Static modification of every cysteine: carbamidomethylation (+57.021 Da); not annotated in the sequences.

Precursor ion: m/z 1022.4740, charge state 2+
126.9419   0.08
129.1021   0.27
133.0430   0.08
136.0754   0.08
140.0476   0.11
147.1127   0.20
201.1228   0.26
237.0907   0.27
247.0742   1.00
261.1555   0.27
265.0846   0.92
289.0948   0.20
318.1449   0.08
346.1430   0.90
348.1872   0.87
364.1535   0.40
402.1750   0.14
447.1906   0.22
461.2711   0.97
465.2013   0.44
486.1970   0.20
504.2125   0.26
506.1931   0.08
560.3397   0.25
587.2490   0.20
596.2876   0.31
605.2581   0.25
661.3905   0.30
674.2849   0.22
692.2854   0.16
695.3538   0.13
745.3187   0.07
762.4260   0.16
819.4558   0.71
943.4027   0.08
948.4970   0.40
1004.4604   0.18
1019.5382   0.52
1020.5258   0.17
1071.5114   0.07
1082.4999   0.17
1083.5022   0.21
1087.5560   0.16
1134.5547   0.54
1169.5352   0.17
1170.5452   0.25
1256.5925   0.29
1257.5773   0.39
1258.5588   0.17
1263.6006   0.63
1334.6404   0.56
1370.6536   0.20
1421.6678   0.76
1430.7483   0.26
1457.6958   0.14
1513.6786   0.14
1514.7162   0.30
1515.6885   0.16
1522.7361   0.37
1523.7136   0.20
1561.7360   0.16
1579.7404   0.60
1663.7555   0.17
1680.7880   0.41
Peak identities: 147.1127 (y(1) +K), 261.1555 (y(2) +N), 348.1872 (y(3) +S), 461.2711 (y(4) +L), 560.3397 (y(5) +V), 661.3905 (y(6) +T), 819.4558 (y(8) +GT), 948.4970 (y(9) +E), 1019.5382 (y(10) +A), 1134.5547 (y(11) +D), 1263.6006 (y(12) +E), 1334.6404 (y(13) +A), 1421.6678 (y(14) +S), 1579.7404 (y(16) +GT), 1680.7880 (y(17) +T), 265.0846 (b(2) +M(+31.99)T), 364.1535 (b(3) +V), 465.2013 (b(4) +T), 129.1021 (y(1)-H2O), 1561.7360 (y(16)-H2O), 1663.7555 (y(17)-NH3), 247.0742 (b(2)-H2O), 346.1430 (b(3)-H2O), 447.1906 (b(4)-H2O), 504.2125 (b(5)-H2O), 605.2581 (b(6)-H2O), 692.2854 (b(7)-H2O), 237.0907 (a(2)), 201.1228 (internal-TV)
Peptide candidates:
- M(+31.99)TVTGTSAEDAEGTTVLSNK (0.90)
Formula: C81H138N22O37S
Monoisotopic mass: 2042.9314 Da
Error: +1.0 ppm
Intensity explained: 69%
Bonds covered: 16 of 19
Measured neutral mass: 2042.933 Da

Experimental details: Proteolysis: trypsin. Precursor fragmentation: HCD.